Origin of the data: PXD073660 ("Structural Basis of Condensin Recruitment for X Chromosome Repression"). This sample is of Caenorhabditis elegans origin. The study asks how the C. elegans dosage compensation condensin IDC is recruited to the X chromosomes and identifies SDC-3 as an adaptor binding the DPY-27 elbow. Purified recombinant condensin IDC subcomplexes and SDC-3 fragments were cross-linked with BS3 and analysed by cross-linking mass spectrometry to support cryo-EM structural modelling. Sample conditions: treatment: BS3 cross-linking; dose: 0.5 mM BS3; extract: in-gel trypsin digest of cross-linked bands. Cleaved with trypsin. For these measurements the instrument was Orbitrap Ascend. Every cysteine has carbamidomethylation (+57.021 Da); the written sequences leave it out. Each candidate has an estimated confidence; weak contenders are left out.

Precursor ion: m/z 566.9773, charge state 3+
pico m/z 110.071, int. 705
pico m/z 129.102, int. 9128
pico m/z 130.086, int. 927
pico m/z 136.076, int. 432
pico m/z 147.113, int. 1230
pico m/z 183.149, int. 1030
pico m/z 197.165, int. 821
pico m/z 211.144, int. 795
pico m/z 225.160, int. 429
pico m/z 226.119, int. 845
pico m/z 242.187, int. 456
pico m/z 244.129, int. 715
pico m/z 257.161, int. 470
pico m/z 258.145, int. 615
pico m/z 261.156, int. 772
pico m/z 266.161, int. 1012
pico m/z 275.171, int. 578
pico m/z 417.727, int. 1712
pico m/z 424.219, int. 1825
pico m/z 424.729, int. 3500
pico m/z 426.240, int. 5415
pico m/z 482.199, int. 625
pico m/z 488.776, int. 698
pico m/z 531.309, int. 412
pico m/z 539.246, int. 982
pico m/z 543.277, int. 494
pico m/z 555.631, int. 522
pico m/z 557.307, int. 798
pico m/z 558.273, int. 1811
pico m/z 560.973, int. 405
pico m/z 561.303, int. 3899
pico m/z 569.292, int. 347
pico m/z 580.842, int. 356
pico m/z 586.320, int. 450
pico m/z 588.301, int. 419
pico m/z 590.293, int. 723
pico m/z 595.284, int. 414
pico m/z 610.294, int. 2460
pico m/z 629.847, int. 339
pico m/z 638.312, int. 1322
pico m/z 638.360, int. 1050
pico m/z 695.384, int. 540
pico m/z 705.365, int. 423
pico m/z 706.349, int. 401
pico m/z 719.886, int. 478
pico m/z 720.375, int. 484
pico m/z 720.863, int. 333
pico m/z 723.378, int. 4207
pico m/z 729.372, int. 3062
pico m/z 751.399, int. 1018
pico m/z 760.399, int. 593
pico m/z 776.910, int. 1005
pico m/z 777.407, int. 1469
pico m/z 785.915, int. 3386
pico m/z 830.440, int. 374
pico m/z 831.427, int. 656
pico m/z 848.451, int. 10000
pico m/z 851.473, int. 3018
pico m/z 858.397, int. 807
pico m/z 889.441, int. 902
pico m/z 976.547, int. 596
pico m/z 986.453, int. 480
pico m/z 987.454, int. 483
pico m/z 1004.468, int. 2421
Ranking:
1. KLSQEHKPLVDYNK - 99%
PTMs: none
Calculated mass: 1697.9101 Da
Precursor mass error: +0.0 ppm
Explained intensity: 82%
Bond coverage: 11 of 13
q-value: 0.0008
Source protein: Zinc finger protein sdc-3 (sdc-3, P34706)
Location: 1879-1892
Protein's organism: Caenorhabditis elegans
Neutral mass: 1697.910 Da
Annotated peaks: imm. H (110.07) | y1-H2O (129.10) | y1-NH3 (130.09) | imm. Y (136.08) | y1 (147.11) | int. PL-CO (183.15) | int. PL (211.14) | b2-NH3 (225.16) | b2 (242.19) | y2-NH3 (244.13) | y2 (261.16) | int. HK (266.16) | b7-NH3++ (417.73) | y3 (424.22) | y7++ (424.73) | b7++ (426.24) | int. SQEH (482.20) | y8++ (488.78) | b9++ (531.31) | y4 (539.25) | y9++ (557.31) | parent-H2O+++ (560.97) | parent-NH3+++ (561.30) | b5-NH3 (569.29) | b10++ (580.84) | b5 (586.32) | int. PLVDY (588.30) | b11-NH3++ (629.85) | y5 (638.31) | b11++ (638.36) | a6 (695.38) | b6-H2O (705.37) | b6-NH3 (706.35) | b12++ (719.89) | y12-NH3++ (720.86) | b6 (723.38) | y12++ (729.37) | y6 (751.40) | b13++ (776.91) | y13-NH3++ (777.41) | y13++ (785.92) | y7-H2O (830.44) | y7-NH3 (831.43) | y7 (848.45) | b7 (851.47) | y8 (976.55)